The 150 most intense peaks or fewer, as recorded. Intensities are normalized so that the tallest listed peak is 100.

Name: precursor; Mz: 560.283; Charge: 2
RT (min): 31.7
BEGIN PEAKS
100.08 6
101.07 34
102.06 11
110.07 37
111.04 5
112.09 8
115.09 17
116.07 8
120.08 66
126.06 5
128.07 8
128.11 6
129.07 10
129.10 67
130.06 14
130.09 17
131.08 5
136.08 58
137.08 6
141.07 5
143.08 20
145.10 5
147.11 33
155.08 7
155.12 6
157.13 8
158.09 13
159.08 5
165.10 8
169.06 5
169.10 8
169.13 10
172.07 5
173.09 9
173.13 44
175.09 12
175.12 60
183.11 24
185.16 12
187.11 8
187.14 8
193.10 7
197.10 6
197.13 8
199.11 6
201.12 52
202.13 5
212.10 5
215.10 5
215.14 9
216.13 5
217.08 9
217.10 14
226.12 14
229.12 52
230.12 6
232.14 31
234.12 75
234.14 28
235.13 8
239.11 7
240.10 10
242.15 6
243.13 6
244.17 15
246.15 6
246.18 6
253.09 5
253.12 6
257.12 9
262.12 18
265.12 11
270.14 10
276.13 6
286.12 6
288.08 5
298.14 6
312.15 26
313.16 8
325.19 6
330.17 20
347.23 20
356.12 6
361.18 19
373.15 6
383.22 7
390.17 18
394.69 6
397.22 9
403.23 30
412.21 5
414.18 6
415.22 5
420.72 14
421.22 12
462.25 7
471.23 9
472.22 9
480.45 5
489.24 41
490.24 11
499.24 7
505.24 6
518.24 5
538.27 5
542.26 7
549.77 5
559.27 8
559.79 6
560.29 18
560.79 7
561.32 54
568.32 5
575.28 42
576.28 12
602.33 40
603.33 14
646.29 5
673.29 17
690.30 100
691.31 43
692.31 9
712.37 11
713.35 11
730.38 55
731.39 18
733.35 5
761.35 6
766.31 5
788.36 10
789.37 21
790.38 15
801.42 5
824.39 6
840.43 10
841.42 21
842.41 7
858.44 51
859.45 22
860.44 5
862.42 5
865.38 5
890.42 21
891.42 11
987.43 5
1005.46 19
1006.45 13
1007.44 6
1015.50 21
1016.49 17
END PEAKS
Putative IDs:
1. NFQQIQEGR: confident, 99%
Modified residues: none
Chemical formula: C47H74N16O16
Share of listed intensity explained: 31%
Backbone bonds with an ion: 7 of 8
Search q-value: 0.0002
Observed mass: 1118.551 Da
Order not fixed by the main ion series: N1-F2
Peaks accounted for:
101.07 → Imm-Q
102.06 → Imm-E
112.09 → Imm-R-NH3
120.08 → Imm-F
158.09 → y1-NH3
175.12 → y1
232.14 → y2
234.12 → a2
235.13 → a2 M+1
262.12 → b2
361.18 → y3
373.15 → b3-NH3
390.17 → b3
420.72 → y7-H2O 2+
421.22 → y7-H2O 2+ M+1
471.23 → y4-H2O
472.22 → y4-NH3
489.24 → y4
490.24 → y4 M+1
602.33 → y5
603.33 → y5 M+1
712.37 → y6-H2O
730.38 → y6
731.39 → y6 M+1
840.43 → y7-H2O
841.42 → y7-NH3
858.44 → y7
859.45 → y7 M+1
860.44 → y7 M+2

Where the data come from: Sampled organism(s): Drosophila melanogaster. Proteolysis: trypsin. Run on Q Exactive, fragmented with HCD.